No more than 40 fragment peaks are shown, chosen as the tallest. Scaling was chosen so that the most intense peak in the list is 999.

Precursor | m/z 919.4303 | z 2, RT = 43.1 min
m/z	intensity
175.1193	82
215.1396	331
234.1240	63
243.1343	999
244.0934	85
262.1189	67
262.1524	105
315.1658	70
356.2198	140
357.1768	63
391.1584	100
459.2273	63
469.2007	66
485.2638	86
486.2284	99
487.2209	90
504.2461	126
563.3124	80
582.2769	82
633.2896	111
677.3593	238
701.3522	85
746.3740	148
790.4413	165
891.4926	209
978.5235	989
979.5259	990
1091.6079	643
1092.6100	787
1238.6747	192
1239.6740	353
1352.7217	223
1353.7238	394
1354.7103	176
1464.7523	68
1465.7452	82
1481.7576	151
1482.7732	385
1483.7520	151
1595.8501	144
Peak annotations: no assignments
Ranked matches:
1) GDGLYEGFDWLTTHLN - 0.60
2) LC[Carbamidomethyl]VNGHFFHRSC[Carbamidomethyl]FR as its M+1 isotope - 0.10
Different peptides fit this precursor.

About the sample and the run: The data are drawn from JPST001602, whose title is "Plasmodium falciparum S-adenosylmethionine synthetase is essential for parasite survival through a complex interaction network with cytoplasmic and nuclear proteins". Conditions of this sample: organism: Plasmodium falciparum; strain: NF54; extract: streptavidin pull-down of biotinylated proteins; method: nanoLC-MS/MS Orbitrap Exploris 480 DDA positive mode. The digestion used trypsin. MS/MS fragmentation: HCD.